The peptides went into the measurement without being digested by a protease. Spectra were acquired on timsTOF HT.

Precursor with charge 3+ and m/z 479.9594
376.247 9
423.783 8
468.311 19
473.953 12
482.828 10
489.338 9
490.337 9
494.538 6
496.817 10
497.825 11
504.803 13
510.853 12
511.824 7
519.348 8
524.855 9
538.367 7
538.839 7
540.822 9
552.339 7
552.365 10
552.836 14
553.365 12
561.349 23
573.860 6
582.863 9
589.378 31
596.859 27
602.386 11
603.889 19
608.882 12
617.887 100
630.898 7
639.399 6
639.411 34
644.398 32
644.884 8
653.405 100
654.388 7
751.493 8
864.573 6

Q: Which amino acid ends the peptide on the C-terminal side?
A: Asparagine (N).

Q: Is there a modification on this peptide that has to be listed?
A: Negative.

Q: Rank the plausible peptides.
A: APRVKAKIIAEGAN [99%]

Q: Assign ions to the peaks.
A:
b7^2	376.25
b8-H2O^2	423.78
prec-H2O^3	473.95
b9^2	489.34
b10^2	524.86
b5	552.37
b11^2	589.38
b12-H2O^2	608.88
b12^2	617.89
b13-H2O^2	644.40
b13-NH3^2	644.88
b13^2	653.41
b7	751.49
b8	864.57

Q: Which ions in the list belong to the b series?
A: b5, b7, b8, b9, b10, b11, b12 and b13.

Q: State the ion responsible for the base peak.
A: The peak at m/z 617.887 is the ion b12^2, which here means the first 12 residues (APRVKAKIIAEG), charge 2+.